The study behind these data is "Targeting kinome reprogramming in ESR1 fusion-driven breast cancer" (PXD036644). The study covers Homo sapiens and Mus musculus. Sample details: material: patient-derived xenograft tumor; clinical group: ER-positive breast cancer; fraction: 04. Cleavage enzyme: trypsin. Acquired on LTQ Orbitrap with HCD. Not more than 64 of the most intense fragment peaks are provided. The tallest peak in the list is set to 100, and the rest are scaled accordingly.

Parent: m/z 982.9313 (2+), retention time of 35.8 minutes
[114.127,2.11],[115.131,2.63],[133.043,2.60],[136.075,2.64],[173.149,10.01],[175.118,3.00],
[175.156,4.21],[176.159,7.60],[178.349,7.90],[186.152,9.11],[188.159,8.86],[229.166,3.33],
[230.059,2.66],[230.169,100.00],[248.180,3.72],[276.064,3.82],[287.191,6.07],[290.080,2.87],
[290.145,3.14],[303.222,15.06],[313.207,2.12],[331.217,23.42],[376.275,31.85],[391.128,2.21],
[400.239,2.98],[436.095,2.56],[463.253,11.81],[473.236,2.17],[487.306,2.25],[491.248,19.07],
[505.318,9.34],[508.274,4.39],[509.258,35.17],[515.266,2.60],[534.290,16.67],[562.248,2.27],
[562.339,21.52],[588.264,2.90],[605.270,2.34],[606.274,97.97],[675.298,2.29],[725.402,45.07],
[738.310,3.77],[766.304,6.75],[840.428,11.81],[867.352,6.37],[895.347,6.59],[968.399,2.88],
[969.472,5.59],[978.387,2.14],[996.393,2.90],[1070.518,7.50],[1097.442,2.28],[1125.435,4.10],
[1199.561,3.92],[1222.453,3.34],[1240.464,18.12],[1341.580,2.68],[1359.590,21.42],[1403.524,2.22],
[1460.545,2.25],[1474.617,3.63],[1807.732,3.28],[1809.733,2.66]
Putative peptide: [+229.1629]-TC[+57.0215]N[+0.9840]C[+57.0215]ETEDYGEK[+229.1629]
Estimated probability: 99%
Modified residues: a TMT 6/10/11-plex tag on the N-terminus, carbamidomethylation on C2, deamidation on N3, carbamidomethylation on C4 and a TMT 6/10/11-plex tag on K12
Calculated monoisotopic mass: 1963.8545 Da
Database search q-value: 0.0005
Observed mass: 1963.848 Da
Peak assignments: 376.275 y1, 505.318 y2, 562.339 y3, 725.402 y4, 840.428 y5, 969.472 y6, 1070.518 y7, 1199.561 y8, 1359.590 y9, 1474.617 y10, 331.217 b1, 491.248 b2, 606.274 b3, 766.304 b4, 895.347 b5, 996.393 b6, 1125.435 b7, 1240.464 b8, 1403.524 b9, 1460.545 b10, 487.306 y2-H2O, 1341.580 y9-H2O, 473.236 b2-H2O, 588.264 b3-H2O, 978.387 b6-H2O, 1222.453 b8-H2O, 303.222 a1, 463.253 a2, 738.310 a4, 867.352 a5, 968.399 a6, 1097.442 a7, 276.064 C[+57.0215]N[+0.9840] internal, 290.080 C[+57.0215]E internal, 391.128 C[+57.0215]ET internal, 436.095 C[+57.0215]N[+0.9840]C[+57.0215] internal, 133.043 imm. C(cam), 136.075 imm. Y, 230.169 cleaved tag